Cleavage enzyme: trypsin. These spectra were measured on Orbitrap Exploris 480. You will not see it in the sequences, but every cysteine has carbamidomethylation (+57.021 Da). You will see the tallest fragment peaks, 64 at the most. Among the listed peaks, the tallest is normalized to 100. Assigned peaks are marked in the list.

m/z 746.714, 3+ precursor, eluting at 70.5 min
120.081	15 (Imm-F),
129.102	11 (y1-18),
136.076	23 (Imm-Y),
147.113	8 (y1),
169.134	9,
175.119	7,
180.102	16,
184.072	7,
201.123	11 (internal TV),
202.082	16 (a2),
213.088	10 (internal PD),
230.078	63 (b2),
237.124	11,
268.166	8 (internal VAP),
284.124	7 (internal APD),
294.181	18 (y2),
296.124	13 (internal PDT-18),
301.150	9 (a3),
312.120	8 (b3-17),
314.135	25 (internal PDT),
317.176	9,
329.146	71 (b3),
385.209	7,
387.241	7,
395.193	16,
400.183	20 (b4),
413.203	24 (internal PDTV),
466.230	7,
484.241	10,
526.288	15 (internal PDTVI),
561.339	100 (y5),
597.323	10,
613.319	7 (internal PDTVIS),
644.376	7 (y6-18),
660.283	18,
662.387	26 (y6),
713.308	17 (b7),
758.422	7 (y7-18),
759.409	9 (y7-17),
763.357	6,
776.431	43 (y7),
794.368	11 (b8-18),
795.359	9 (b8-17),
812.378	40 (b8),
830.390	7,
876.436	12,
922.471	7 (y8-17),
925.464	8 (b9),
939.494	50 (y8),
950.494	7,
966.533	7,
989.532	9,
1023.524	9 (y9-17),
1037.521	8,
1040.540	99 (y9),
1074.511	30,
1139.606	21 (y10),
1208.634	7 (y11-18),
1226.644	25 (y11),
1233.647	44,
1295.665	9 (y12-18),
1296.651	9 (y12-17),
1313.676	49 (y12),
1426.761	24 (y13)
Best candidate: NDVAPDTVISSVTYNTPGLFK
Posterior probability: 99%
Other contenders: none in contention
Mods: none; Formula: C100H156N24O34; Intensity explained: 79%; Bond coverage: 15 of 20; Cleavage: one end was not made by the enzyme